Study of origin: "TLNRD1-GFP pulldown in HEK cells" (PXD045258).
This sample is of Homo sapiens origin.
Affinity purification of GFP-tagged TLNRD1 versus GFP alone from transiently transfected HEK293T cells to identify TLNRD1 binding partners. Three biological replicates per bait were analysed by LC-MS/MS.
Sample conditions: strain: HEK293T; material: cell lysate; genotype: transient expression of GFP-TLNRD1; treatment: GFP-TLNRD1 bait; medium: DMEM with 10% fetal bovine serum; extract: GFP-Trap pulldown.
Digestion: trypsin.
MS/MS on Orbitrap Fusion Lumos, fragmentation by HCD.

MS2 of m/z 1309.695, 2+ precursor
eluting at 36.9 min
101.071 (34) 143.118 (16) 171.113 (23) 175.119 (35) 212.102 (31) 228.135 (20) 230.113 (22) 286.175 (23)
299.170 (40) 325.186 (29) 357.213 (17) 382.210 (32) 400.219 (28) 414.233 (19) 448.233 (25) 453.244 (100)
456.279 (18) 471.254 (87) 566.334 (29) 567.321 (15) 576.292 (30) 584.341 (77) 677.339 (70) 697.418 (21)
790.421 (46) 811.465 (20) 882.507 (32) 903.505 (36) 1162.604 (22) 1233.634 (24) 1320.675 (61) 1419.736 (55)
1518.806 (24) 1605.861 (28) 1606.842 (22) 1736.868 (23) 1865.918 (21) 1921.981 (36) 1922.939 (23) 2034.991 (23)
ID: AVQTAILGGAMSVVSAC[+57.0215]VLLTQC[+57.0215]LR
How sure: 0.99
Modified residues: carbamidomethylation on C17 and carbamidomethylation on C23 | Chemical formula: C111H196N32O34S3 | Protein match: Talin rod domain-containing protein 1 (TLNRD1, Q9H1K6)
Ion assignments:
- imm(Q), 101.071
- a2, 143.118
- b2, 171.113
- y1, 175.119
- int(QT-H2O), 212.102
- int(VQ), 228.135
- int(QT), 230.113
- int(TAI), 286.175
- b3, 299.170
- int(VVSA), 357.213
- b4-H2O, 382.210
- b4, 400.219
- int(QTAI), 414.233
- y3, 448.233
- b5-H2O, 453.244
- int(LLTQ), 456.279
- b5, 471.254
- b6-H2O, 566.334
- y4, 576.292
- b6, 584.341
- y5, 677.339
- b7, 697.418
- y6, 790.421
- b9, 811.465
- b10, 882.507
- y7, 903.505
- y9, 1162.604
- y10, 1233.634
- y11, 1320.675
- y12, 1419.736
- y13, 1518.806
- y14, 1605.861
- y15, 1736.868
- y18, 1921.981